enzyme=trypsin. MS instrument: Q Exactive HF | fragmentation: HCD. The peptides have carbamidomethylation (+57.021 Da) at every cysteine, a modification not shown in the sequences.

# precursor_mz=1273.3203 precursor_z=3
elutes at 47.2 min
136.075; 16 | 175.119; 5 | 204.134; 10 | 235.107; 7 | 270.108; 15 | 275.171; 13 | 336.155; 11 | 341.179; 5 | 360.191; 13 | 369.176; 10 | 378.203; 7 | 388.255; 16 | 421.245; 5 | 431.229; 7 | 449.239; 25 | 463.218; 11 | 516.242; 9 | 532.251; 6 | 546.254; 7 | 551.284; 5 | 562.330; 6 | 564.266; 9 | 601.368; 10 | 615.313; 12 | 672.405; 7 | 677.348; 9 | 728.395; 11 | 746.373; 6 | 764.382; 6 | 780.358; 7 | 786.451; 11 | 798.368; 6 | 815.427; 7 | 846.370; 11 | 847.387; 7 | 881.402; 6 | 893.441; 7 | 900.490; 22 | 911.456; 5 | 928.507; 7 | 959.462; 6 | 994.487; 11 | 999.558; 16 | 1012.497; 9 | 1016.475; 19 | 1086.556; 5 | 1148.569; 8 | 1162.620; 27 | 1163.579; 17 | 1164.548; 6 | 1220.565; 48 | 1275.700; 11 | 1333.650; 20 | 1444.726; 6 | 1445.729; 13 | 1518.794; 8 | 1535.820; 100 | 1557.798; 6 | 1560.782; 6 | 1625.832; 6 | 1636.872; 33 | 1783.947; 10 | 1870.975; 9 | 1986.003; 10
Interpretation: LSPGDVFVIPAGHPVAINASSDLNLIGFGINAENNER (high, 90%)
Modified residues: none
Mass error: -1.2 ppm
Backbone bonds with an ion: 10 of 36
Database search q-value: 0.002
Neutral mass: 3816.939 Da
Stretches of unproven order: L1-V8, P10-L23, N24-L25, G27-F28, N31-E33, N34-E36
Identified fragments: 175.119 y1 +R | 532.251 y4 +NNE | 846.370 y7 +NAE | 959.462 y8 +I | 1016.475 y9 +G | 1220.565 y11 +GF | 1333.650 y12 +I | 1560.782 y14 +NL | 1445.729 y28 2+ | 815.427 b8 | 928.507 b9 +I | 551.284 b6-H2O